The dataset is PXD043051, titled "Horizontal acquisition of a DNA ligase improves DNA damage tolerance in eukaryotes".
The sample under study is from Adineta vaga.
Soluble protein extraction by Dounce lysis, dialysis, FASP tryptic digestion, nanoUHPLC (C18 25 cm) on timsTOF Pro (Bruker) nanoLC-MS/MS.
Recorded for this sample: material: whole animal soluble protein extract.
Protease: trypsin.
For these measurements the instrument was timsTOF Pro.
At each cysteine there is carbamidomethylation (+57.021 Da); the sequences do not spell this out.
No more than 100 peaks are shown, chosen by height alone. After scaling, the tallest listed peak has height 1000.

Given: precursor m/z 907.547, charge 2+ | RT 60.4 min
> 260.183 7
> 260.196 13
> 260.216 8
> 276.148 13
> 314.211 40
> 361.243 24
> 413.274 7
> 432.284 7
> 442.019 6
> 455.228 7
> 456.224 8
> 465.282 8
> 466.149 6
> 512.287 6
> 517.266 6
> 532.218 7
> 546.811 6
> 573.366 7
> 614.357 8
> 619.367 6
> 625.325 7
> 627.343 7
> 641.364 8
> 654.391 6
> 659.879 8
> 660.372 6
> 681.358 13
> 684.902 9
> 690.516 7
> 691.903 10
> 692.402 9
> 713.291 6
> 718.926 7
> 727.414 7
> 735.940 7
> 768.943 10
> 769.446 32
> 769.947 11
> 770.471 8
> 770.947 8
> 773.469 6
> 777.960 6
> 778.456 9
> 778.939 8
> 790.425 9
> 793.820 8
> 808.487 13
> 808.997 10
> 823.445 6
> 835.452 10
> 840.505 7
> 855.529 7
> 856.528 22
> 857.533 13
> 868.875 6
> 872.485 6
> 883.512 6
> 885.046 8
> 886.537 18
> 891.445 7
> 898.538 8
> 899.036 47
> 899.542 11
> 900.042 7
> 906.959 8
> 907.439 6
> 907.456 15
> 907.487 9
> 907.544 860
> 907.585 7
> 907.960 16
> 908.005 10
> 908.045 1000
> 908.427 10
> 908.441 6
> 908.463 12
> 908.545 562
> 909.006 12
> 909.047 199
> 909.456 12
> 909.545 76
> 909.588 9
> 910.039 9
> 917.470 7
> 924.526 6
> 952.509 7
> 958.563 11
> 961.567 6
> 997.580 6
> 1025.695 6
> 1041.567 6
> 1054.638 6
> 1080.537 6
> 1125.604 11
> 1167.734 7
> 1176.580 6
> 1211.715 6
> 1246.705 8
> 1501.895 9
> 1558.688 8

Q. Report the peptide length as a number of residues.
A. Residues: 17.

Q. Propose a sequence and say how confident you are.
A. SLLVSSLRPTLNTATLK - almost certain

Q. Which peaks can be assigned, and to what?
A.
  260.196 y2
  314.211 b3
  361.243 y3
  413.274 b4
  432.284 y4
  691.903 b13^2+
  692.402 b13^2+ M+1
  718.926 b14-NH3^2+
  727.414 b14^2+
  768.943 b15-H2O^2+
  769.446 b15-NH3^2+
  769.947 b15-NH3^2+ M+1
  777.960 b15^2+
  778.456 b15^2+ M+1
  855.529 y16-NH3^2+
  856.528 b8
  857.533 b8 M+1
  898.538 p-H2O^2+
  899.036 p-NH3^2+
  899.542 p-NH3^2+ M+1
  900.042 p-NH3^2+ M+2
  907.544 p^2+
  958.563 y9
  1054.638 b10
  1167.734 b11

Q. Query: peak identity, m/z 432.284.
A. The identity of the m/z 432.284 peak is y4: the last 4 residues (ATLK), charge 1+.

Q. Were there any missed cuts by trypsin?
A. The peptide contains none.